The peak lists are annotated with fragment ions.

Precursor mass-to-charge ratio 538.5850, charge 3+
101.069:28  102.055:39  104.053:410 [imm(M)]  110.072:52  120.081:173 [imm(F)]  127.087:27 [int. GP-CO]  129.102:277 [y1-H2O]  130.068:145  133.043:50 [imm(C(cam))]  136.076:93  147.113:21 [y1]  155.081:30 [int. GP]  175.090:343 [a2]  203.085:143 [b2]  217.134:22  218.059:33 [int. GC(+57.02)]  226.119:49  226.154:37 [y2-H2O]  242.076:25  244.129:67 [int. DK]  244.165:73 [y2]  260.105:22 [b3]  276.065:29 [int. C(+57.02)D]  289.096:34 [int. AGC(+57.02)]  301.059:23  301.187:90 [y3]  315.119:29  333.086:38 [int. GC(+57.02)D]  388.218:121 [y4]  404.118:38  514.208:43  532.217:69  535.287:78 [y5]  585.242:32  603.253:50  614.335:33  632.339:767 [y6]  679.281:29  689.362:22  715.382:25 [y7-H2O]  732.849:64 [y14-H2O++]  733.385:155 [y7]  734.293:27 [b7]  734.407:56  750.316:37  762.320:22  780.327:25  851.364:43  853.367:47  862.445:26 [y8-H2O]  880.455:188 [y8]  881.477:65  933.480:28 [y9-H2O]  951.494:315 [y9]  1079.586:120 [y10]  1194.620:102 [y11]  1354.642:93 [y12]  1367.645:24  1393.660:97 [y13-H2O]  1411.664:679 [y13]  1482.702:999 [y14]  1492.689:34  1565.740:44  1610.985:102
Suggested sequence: MAGC(+57.02)DKAFTPFSGPK
P(correct): 99%
Chemical formula: C71H108N18O21S2 | Calculated monoisotopic mass: 1612.7378 Da | Precursor mass error: -2.9 ppm | Share of listed intensity explained: 81% | Bonds covered: 14 of 14 | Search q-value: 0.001 | Protein match: Xaa-Pro dipeptidase (PEPD, P12955) | Protein positions: 479-493 | Precursor neutral mass: 1612.733 Da | Residues whose order the peaks leave open: none

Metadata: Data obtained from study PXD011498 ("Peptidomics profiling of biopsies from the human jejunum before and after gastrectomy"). Derived from Homo sapiens. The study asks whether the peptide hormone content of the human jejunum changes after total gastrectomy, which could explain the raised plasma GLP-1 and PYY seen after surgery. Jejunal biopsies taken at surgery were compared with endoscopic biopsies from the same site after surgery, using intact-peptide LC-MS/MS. Recorded for this sample: material: jejunum biopsy tissue; extract: peptides, guanidine HCl homogenate, acetonitrile precipitation, HLB solid phase extraction, reduced and alkylated. Note that the peptides were measured with no protease digestion. For these measurements the instrument was Q Exactive.